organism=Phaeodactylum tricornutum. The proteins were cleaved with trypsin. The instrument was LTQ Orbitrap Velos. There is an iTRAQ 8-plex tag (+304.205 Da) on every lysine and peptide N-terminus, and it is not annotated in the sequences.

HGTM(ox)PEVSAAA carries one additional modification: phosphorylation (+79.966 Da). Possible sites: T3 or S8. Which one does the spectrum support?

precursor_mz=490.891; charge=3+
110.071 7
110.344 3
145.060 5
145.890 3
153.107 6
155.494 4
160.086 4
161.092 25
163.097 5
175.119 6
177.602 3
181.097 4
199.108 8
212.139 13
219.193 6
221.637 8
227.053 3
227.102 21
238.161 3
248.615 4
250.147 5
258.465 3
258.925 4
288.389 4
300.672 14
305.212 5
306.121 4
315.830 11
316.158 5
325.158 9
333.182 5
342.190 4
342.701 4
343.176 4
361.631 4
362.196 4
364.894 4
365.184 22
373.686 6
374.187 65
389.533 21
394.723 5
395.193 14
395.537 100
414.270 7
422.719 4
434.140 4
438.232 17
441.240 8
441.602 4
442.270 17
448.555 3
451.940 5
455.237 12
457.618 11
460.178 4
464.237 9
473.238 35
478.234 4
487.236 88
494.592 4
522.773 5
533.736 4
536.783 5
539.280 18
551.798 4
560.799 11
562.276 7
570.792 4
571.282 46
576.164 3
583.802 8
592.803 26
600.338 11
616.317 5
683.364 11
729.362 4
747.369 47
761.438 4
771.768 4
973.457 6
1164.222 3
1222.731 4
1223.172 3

Agreement with b4(2+) at 374.187, b6(2+) at 487.236 and b4 at 747.369 is found for S8 but not for T3. Assigned site S8: HGTM(ox)PEVS(ph)AAA.

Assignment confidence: almost certain
Peak assignments: y2 161.092 | b1 442.270 | b1(2+) 221.637 | b2(2+) 250.147 | b3 600.338 | b3(2+) 300.672 | b4 747.369 | b4(2+) 374.187 | b5(2+) 422.719 | b6 973.457 | b6(2+) 487.236 | b7(2+) 536.783 | b4-H2O 729.362 | b4-H2O(2+) 365.184 | b6-H2O(2+) 478.234 | b8-H3PO4(2+) 571.282 | a1 414.270 | internal PE-CO 199.108 | internal PE 227.102 | immonium H 110.071 | cleaved tag 305.212